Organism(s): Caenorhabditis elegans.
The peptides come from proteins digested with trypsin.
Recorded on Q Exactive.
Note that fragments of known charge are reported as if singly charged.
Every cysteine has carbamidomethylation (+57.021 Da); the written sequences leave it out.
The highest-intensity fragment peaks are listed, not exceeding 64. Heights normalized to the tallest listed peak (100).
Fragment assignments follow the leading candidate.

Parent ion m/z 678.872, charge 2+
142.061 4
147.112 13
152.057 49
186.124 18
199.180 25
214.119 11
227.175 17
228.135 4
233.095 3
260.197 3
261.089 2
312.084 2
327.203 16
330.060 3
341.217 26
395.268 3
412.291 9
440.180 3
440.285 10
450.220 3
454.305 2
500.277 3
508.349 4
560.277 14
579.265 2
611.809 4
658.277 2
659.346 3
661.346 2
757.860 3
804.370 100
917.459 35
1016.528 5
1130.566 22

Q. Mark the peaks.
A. y1 at 147.112, int(NV-CO) at 186.124, a2 at 199.180, int(NV) at 214.119, b2 at 227.175, int(LN) at 228.135, int(LNV) at 327.203, b3 at 341.217, a4 at 412.291, b4 at 440.285, y4 at 450.220, y5 at 579.265, y7 at 804.370, y8 at 917.459, y9 at 1016.528, y10 at 1130.566

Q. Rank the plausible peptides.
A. {"LLNVLPQESSEK": "99%"}

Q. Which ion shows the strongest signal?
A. m/z 804.370 is labelled y7, which refers to the last 7 residues (PQESSEK), charge 1+.

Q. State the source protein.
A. Exportin-7 (xpo-7, Q18476), residues 271 to 282.

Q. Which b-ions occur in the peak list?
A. b2, b3 and b4.